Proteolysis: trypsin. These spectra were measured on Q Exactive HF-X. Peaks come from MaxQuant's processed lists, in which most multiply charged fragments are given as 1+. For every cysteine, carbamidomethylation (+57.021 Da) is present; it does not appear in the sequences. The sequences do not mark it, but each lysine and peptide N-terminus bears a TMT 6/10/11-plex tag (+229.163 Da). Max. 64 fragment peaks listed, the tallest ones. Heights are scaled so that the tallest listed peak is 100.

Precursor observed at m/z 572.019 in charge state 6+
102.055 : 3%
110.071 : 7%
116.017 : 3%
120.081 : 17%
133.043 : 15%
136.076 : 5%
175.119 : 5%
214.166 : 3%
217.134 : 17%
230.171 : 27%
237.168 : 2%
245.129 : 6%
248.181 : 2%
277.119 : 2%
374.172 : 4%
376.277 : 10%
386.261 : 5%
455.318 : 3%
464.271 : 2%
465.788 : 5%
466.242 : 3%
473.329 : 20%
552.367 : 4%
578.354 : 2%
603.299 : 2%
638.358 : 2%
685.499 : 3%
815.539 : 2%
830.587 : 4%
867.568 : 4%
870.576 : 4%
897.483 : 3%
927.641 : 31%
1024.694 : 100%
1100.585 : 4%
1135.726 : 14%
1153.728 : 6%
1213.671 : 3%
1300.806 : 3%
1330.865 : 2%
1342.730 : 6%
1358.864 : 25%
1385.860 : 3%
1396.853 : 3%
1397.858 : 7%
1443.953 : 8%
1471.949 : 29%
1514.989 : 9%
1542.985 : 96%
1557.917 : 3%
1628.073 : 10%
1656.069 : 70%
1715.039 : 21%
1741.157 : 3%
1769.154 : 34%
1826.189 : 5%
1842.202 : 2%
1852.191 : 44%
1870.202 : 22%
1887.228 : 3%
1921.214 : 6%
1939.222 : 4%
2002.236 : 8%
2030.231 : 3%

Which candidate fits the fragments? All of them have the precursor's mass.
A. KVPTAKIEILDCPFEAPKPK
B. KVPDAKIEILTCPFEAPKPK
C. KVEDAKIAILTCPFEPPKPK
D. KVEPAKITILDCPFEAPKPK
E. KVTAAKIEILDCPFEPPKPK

The answer is C, KVEDAKIAILTCPFEPPKPK. The number of matched b and y ions is 5 for A, 5 for B, 18 for C, 6 for D and 12 for E.

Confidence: 99%
Assigned peaks: [(102.055, "imm E"), (120.081, "imm F"), (133.043, "imm C(cam)"), (217.134, "internal-PF-CO"), (230.171, "tag ion"), (237.168, "y2++"), (245.129, "internal-PF"), (277.119, "internal-FE"), (374.172, "internal-PFE"), (376.277, "y1"), (455.318, "y2-H2O"), (465.788, "b4++"), (473.329, "y2"), (815.539, "b3"), (830.587, "y3"), (927.641, "y4"), (1024.694, "y5"), (1135.726, "y6-H2O"), (1153.728, "y6"), (1300.806, "y7"), (1330.865, "a6"), (1358.864, "b6"), (1397.858, "y8"), (1443.953, "a7"), (1471.949, "b7"), (1514.989, "a8"), (1542.985, "b8"), (1628.073, "a9"), (1656.069, "b9"), (1741.157, "a10"), (1769.154, "b10"), (1842.202, "a11"), (1852.191, "b11-H2O"), (1870.202, "b11"), (2002.236, "a12"), (2030.231, "b12")]